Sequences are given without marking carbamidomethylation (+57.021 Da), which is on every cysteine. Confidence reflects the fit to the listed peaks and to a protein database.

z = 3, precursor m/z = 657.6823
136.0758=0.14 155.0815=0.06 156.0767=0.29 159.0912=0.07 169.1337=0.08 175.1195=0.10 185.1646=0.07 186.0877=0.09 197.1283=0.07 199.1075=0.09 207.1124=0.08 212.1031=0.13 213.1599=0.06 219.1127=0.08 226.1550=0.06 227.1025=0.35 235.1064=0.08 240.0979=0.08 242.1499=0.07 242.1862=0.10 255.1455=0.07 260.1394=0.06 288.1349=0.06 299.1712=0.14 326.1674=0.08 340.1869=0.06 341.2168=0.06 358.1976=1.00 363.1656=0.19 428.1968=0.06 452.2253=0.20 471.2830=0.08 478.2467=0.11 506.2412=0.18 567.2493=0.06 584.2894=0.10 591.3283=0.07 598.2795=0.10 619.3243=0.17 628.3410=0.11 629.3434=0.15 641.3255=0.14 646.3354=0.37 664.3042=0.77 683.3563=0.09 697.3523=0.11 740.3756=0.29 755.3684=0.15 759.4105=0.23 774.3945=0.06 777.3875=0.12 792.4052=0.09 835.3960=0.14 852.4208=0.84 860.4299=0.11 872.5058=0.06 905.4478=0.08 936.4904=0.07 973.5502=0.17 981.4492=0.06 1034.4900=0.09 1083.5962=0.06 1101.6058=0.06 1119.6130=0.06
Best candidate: LKPGGFFIGTTPNGSELVH
Est. probability: 90%
Calculated monoisotopic mass: 1970.0262 Da | Cleavages seen: 6 of 18 | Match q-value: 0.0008 | Source protein: mRNA (guanine-N(7))-methyltransferase (NEMVEDRAFT_v1g12461, A7S6Z4) | Organism: Nematostella vectensis | Measured neutral mass: 1970.025 Da | Cleavage: one end was not made by the enzyme | Residues whose order the peaks leave open: L1-K2, P3-T11, G14-L17
Identified fragments:
136.0758=0.14[?] 155.0815=0.06[?] 156.0767=0.29[y1] 159.0912=0.07[?] 169.1337=0.08[?] 175.1195=0.10[?] 185.1646=0.07[?] 186.0877=0.09[?] 197.1283=0.07[?] 199.1075=0.09[?] 207.1124=0.08[?] 212.1031=0.13[?] 213.1599=0.06[?] 219.1127=0.08[?] 226.1550=0.06[?] 227.1025=0.35[?] 235.1064=0.08[?] 240.0979=0.08[?] 242.1499=0.07[?] 242.1862=0.10[b2] 255.1455=0.07[y2] 260.1394=0.06[?] 288.1349=0.06[?] 299.1712=0.14[?] 326.1674=0.08[?] 340.1869=0.06[?] 341.2168=0.06[?] 358.1976=1.00[?] 363.1656=0.19[?] 428.1968=0.06[?] 452.2253=0.20[?] 471.2830=0.08[?] 478.2467=0.11[?] 506.2412=0.18[?] 567.2493=0.06[?] 584.2894=0.10[?] 591.3283=0.07[?] 598.2795=0.10[?] 619.3243=0.17[?] 628.3410=0.11[?] 629.3434=0.15[?] 641.3255=0.14[y6] 646.3354=0.37[?] 664.3042=0.77[?] 683.3563=0.09[?] 697.3523=0.11[?] 740.3756=0.29[?] 755.3684=0.15[y7] 759.4105=0.23[?] 774.3945=0.06[?] 777.3875=0.12[?] 792.4052=0.09[?] 835.3960=0.14[y8-NH3] 852.4208=0.84[y8] 860.4299=0.11[?] 872.5058=0.06[?] 905.4478=0.08[?] 936.4904=0.07[?] 973.5502=0.17[?] 981.4492=0.06[?] 1034.4900=0.09[?] 1083.5962=0.06[?] 1101.6058=0.06[b11-H2O] 1119.6130=0.06[b11]

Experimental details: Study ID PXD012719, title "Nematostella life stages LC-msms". Sample from Nematostella vectensis. The protease used was trypsin. The experiment used Q Exactive as its mass spectrometer. Fragment peaks have been charge-reduced to 1+ wherever their charge could be determined.